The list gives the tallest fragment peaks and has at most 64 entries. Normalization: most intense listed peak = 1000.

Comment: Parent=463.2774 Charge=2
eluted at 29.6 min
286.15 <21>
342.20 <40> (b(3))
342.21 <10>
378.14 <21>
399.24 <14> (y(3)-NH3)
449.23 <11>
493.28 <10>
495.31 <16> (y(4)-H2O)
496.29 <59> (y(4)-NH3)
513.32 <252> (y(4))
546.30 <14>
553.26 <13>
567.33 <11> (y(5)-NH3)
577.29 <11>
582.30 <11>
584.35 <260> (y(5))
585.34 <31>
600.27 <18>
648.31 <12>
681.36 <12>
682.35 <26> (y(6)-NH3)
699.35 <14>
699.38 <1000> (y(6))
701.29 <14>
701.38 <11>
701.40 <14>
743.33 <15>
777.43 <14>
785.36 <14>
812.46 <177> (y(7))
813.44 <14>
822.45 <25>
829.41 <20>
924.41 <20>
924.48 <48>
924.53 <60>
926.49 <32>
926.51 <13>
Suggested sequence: IIDAPLQR 99%
Molecular formula: C41H72N12O12; Calculated monoisotopic mass: 924.5393 Da; Mass error: +1.1 ppm; Share of listed intensity explained: 78%; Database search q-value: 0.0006

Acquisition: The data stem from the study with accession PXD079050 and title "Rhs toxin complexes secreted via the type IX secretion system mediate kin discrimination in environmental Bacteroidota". Sample origin: Chryseobacterium nematophagum. Conditions of this sample: material: culture supernatant (secreted proteins); time: overnight culture; extract: TCA precipitation. Digestion was done with trypsin. The mass spectrometer was timsTOF HT.